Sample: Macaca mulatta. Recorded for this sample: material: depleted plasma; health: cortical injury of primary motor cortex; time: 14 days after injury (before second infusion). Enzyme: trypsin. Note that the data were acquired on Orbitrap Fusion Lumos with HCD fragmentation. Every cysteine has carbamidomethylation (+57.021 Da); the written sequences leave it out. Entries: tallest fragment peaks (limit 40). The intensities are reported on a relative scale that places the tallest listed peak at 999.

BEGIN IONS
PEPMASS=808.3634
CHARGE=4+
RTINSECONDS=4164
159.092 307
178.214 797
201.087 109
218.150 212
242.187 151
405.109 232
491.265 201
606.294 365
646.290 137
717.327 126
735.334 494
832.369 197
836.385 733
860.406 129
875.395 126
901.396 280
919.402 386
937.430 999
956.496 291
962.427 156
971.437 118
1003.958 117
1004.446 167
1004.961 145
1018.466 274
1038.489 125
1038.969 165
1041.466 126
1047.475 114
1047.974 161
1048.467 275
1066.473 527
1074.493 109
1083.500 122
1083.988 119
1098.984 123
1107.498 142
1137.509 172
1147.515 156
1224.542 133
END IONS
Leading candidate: LKCDEWSVNSAGKIECESAETTEDCIAK
Probability: 99%
Mods: only the fixed ones
Elemental formula: C132H212N36O52S3
Monoisotopic mass: 3229.4213 Da
Mass error: +1.0 ppm
Matched intensity: 76%
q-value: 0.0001
Neutral mass: 3229.424 Da
Annotated peaks: {"y8": 937.430, "y7": 836.385, "y9": 1066.473, "y6": 735.334, "b7": 919.402, "y5": 606.294, "imm(W)": 159.092, "b7-H2O": 901.396, "y9-H2O": 1048.467, "b8": 1018.466, "int(CDE)": 405.109, "y2": 218.150, "y4": 491.265, "b6": 832.369, "y10": 1137.509, "b18-NH3^2": 1038.969, "b18^2 13C": 1047.974, "y17-NH3^2": 962.427, "b20^2": 1147.515, "b2": 242.187, "b5": 646.290, "y11": 1224.542, "y6-H2O": 717.327, "y19-NH3^2": 1041.466, "b17^2": 1003.958, "b18^2": 1047.475, "int(AE)": 201.087, "b19-NH3^2": 1074.493}